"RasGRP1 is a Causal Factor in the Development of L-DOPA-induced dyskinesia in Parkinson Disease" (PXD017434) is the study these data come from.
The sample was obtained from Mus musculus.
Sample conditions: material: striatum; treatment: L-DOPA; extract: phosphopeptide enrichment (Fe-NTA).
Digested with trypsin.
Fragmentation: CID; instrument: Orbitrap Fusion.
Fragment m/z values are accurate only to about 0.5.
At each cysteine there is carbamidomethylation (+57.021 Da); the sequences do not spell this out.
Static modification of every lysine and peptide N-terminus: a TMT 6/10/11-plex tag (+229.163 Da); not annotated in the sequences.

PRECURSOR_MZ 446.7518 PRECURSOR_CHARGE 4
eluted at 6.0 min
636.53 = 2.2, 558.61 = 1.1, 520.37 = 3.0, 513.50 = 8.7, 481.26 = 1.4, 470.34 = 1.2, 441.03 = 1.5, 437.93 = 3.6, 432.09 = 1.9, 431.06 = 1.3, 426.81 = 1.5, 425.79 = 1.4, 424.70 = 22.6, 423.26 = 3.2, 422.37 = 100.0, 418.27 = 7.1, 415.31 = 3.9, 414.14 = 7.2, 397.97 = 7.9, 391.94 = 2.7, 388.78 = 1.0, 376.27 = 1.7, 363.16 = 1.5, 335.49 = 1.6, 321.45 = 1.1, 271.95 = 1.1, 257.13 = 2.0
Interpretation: RRPPRS(ph)PDHK
Conf.: 98%
Mods: phosphorylation on S6 | Molecular formula: C68[13C]8H129N24[15N]2O21P | Cleavages seen: 1 of 9 | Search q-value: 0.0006 | Organism: Mus musculus | Precursor neutral mass: 1782.978 Da | Order not shown by the fragments: R1-D8, H9-K10
Annotated peaks: y(2)^2 at 257.13; y(5)-H3PO4^2 at 397.97; parent-H3PO4^4 at 422.37; b(8)^3 at 424.70; y(2) at 513.50; b(8)^2 at 636.53